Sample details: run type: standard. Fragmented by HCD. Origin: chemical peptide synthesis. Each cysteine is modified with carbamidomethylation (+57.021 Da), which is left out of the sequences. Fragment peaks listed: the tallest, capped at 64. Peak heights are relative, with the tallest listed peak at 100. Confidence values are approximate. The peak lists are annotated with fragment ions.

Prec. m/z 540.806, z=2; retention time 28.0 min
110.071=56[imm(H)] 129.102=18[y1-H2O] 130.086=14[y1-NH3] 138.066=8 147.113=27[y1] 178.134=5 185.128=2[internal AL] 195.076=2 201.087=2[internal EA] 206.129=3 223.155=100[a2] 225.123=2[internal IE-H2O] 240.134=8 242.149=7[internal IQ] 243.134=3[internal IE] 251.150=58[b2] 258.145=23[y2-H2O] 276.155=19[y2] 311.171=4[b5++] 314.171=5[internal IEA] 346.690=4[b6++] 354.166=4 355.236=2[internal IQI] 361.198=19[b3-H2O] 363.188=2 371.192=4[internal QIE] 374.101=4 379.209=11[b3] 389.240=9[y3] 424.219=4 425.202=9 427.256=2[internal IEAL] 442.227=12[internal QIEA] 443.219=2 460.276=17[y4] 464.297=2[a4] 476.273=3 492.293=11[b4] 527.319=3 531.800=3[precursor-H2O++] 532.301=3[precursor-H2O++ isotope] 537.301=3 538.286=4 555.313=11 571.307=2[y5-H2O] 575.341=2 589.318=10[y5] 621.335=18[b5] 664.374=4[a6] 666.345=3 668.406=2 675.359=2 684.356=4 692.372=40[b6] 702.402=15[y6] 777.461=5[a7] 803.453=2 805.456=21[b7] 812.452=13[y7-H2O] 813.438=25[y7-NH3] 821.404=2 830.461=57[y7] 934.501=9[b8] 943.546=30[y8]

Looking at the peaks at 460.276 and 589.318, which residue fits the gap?
The two peaks differ by 129.042; this matches glutamate (E), residue mass 129.043.

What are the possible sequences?
#1 HIQIEALEK, probability 0.99

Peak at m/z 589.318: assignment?
Peak at m/z 589.318, assigned y5: the last 5 residues (EALEK), charge 1+.

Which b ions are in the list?
b2, b3, b4, b5, b6, b7 and b8.

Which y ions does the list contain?
y1, y2, y3, y4, y5, y6, y7 and y8.

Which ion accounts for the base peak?
The ion a2 accounts for m/z 223.155: the first 2 residues (HI), charge 1+, minus CO.